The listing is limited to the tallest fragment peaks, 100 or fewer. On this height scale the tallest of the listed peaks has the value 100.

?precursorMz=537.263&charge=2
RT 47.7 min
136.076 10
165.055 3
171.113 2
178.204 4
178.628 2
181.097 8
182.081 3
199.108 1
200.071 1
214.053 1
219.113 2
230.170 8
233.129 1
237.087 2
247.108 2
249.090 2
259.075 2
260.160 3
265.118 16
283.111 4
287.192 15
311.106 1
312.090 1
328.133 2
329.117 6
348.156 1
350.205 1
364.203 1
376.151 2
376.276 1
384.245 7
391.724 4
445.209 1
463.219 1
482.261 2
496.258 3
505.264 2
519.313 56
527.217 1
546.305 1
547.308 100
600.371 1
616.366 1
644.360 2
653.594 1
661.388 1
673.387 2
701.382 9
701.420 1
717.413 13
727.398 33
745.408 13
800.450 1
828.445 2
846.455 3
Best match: [TMT6plex]-GPYPTM[Oxidation]Y, probability 99%
Molecular formula: C47[13C]4H73N8[15N]O14S
Monoisotopic mass: 1072.5102 Da
Backbone bonds with an ion: 6 of 6
Fragment assignments:
mz,ion
136.076,Y immonium
171.113,internal-PT-CO
181.097,internal-PT-H2O
182.081,y1+
199.108,internal-PT
230.170,intact tag
249.090,internal-TM[Oxidation]
265.118,y2-CH4SO+
287.192,b1+
311.106,y2-H2O+
329.117,y2+
384.245,b2+
463.219,y4-CH4SO+
505.264,p-CH4SO++
519.313,a3+
527.217,y4+
547.308,b3+
616.366,a4+
644.360,b4+
717.413,a5+
727.398,b5-H2O+
745.408,b5+
828.445,b6-CH4SO+

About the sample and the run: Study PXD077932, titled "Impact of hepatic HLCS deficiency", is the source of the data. This one is from Mus musculus. Experimental condition: run type: fraction series; material: liver; genotype: Hlcs floxed; time: 24 h fasted; tmt mix: eGFP-injected control and iCre-injected Hlcs liver knockout; fraction: 20. Protease: trypsin. Instrument: Orbitrap Fusion Lumos, HCD.